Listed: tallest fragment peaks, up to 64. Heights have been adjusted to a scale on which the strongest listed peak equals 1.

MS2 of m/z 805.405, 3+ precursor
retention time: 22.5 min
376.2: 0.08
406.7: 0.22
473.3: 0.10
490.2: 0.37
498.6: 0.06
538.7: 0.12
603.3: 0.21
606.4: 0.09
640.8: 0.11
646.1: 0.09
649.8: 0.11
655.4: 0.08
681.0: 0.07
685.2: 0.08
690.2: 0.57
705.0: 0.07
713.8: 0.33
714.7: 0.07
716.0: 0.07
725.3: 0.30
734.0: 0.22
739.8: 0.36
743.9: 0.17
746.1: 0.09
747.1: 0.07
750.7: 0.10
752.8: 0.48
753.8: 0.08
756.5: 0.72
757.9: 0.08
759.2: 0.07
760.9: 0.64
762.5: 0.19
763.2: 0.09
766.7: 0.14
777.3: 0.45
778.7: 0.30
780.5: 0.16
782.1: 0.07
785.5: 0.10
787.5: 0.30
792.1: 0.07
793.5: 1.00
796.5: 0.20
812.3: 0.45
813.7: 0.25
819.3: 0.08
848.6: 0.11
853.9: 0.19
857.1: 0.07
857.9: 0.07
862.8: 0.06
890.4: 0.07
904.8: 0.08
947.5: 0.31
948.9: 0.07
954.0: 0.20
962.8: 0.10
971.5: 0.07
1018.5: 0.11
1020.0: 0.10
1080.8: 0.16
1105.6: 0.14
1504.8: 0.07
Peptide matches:
- [TMT6plex]-NRENS[Phospho]PSSQSAGLSSINK[TMT6plex], probability 0.98
Mods: a TMT 6/10/11-plex tag on the N-terminus, phosphorylation on S5 and a TMT 6/10/11-plex tag on K18
Chemical formula: C90[13C]8H167N28[15N]2O38P
Share of listed intensity explained: 52%
Bonds covered: 10 of 17
Species: Homo sapiens
Order not fixed by the main ion series: N1-S5, P6-Q9
Ion assignments:
376.2: 0.08 y(1)
406.7: 0.22 b(5)-H3PO4(2+)
473.3: 0.10 unknown
490.2: 0.37 y(2)
498.6: 0.06 b(7)-H3PO4(2+)
538.7: 0.12 unknown
603.3: 0.21 y(3)
606.4: 0.09 b(9)-H3PO4(2+)
640.8: 0.11 unknown
646.1: 0.09 b(9)-H2O(2+)
649.8: 0.11 b(10)-H3PO4(2+)
655.4: 0.08 b(9)(2+)
681.0: 0.07 unknown
685.2: 0.08 b(11)-H3PO4(2+) or y(17)-H2O(3+)
690.2: 0.57 y(4)
705.0: 0.07 unknown
713.8: 0.33 b(12)-H3PO4(2+)
714.7: 0.07 unknown
716.0: 0.07 unknown
725.3: 0.30 b(4)-H2O or b(11)-H2O(2+)
734.0: 0.22 unknown
739.8: 0.36 unknown
743.9: 0.17 y(13)-H2O(2+)
746.1: 0.09 unknown
747.1: 0.07 unknown
750.7: 0.10 unknown
752.8: 0.48 y(13)(2+)
753.8: 0.08 unknown
756.5: 0.72 unknown
757.9: 0.08 unknown
759.2: 0.07 unknown
760.9: 0.64 unknown
762.5: 0.19 unknown
763.2: 0.09 b(12)(2+)
766.7: 0.14 unknown
777.3: 0.45 y(5)
778.7: 0.30 unknown
780.5: 0.16 unknown
782.1: 0.07 unknown
785.5: 0.10 unknown
787.5: 0.30 y(14)-H3PO4(2+)
792.1: 0.07 unknown
793.5: 1.00 unknown
796.5: 0.20 unknown
812.3: 0.45 b(5)-H3PO4
813.7: 0.25 b(14)-H3PO4(2+)
819.3: 0.08 b(13)(2+)
848.6: 0.11 unknown
853.9: 0.19 b(14)-H2O(2+)
857.1: 0.07 b(15)-H3PO4(2+)
857.9: 0.07 unknown
862.8: 0.06 b(14)(2+)
890.4: 0.07 y(6)
904.8: 0.08 unknown
947.5: 0.31 y(7)
948.9: 0.07 y(16)-H2O(2+)
954.0: 0.20 b(16)-H2O(2+)
962.8: 0.10 b(16)(2+)
971.5: 0.07 unknown
1018.5: 0.11 y(8)
1020.0: 0.10 b(17)(2+)
1080.8: 0.16 unknown
1105.6: 0.14 y(9)
1504.8: 0.07 y(13)

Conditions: Source organism: Homo sapiens. Sample conditions: strain: HEK293T; material: cells; extract: phosphopeptide enrichment (Fe-NTA); fraction: 5. Proteins were cut into peptides with trypsin. Instrument: Orbitrap Fusion Lumos (fragmentation by CID). Fragments were measured at unit resolution, so match them within 0.5 m/z.